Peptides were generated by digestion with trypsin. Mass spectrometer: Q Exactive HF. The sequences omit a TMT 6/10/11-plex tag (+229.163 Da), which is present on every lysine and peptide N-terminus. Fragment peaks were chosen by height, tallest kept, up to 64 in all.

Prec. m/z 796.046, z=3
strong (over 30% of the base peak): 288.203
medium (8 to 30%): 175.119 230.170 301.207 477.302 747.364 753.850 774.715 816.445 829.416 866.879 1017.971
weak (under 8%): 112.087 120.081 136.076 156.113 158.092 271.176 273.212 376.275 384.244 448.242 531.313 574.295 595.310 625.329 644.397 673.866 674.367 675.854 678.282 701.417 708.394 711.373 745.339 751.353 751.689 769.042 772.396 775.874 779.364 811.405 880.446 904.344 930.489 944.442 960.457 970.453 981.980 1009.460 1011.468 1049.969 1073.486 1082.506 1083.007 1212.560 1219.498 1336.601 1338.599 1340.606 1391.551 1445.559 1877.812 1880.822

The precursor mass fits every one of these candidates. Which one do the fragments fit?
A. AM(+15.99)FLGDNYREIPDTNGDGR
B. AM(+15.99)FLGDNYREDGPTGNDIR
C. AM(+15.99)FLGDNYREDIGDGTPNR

Choose B, AM(+15.99)FLGDNYREDGPTGNDIR.

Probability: 99%
Ion assignments: y2 = 288.203, precursor-CH4SO 3+ = 774.715, y8 = 829.416, y1 = 175.119, tag ion = 230.170, b6-CH4SO = 816.445, y13 2+ = 753.850, b1 = 301.207, a1 = 273.212, y2-NH3 = 271.176, b3-CH4SO = 531.313, imm(Y) = 136.076, b2-CH4SO = 384.244, b4-CH4SO = 644.397, b17 2+ = 1049.969, y10 = 1073.486, b7-CH4SO = 930.489, y1-NH3 = 158.092, y9 = 944.442, b11 2+ = 779.364, b3 = 595.310, y7 = 772.396, b2 = 448.242, b5-CH4SO = 701.417, b4 = 708.394, imm(R-NH3) = 112.087, b6 = 880.446, imm(F) = 120.081, y5 = 574.295, y11-NH3 = 1212.560, y13-NH3 2+ = 745.339, y8-H2O = 811.405